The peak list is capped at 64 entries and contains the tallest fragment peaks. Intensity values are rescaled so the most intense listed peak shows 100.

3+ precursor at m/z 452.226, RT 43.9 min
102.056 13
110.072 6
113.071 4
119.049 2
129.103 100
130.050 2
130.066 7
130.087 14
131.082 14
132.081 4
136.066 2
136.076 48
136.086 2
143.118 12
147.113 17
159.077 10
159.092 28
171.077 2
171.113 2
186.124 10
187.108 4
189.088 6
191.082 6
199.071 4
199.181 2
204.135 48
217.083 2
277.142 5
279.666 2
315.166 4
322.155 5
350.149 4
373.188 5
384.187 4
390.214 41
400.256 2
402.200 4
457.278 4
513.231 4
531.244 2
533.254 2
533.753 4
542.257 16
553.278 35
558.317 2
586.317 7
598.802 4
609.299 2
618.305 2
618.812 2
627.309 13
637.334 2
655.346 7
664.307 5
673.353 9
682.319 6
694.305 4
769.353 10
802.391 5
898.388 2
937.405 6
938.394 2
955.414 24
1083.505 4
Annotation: 129.10: y1-H2O | 136.08: imm Y | 204.14: y2 | 390.21: y3 | 553.28: y4 | 159.09: imm W | 955.41: y8 | 147.11: y1 | 542.26: y9(2+) | 131.08: a2 | 130.09: y1-NH3 | 102.06: imm E | 627.31: y11(2+) | 143.12: int GI-CO | 159.08: b2 | 186.12: y2-H2O | 769.35: y6 | 673.35: b7 | 655.35: b7-H2O | 586.32: b6 | 937.41: y8-H2O | 682.32: y5 | 189.09: int ES-CO | 277.14: y4(2+) | 664.31: y5-H2O | 322.16: int YW-CO | 373.19: y3-NH3 | 802.39: b8 | 402.20: int KGES | 1083.51: y9 | 598.80: y10(2+) | 315.17: int KGE | 457.28: b5 | 350.15: int YW | 199.07: int ES-H2O | 187.11: y2-NH3 | 533.25: y9-H2O(2+) | 618.81: y11-H2O(2+) 13C | 618.31: y11-H2O(2+) | 938.39: y8-NH3 | 400.26: b4 | 171.11: int GI | 217.08: int ES | 898.39: y7
Rank 1: TGIKGESEYWGK
Est. probability: 0.99
Modified residues: none | Calculated monoisotopic mass: 1353.6565 Da | Share of listed intensity explained: 90% | Bonds covered: 11 of 11 | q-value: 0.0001 | Species: Helicobacter pylori | Precursor neutral mass: 1353.656 Da | Residues the ladder does not order: none

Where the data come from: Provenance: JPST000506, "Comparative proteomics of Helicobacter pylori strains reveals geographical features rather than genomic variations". Sample details: organism: Helicobacter pylori. Protease: trypsin.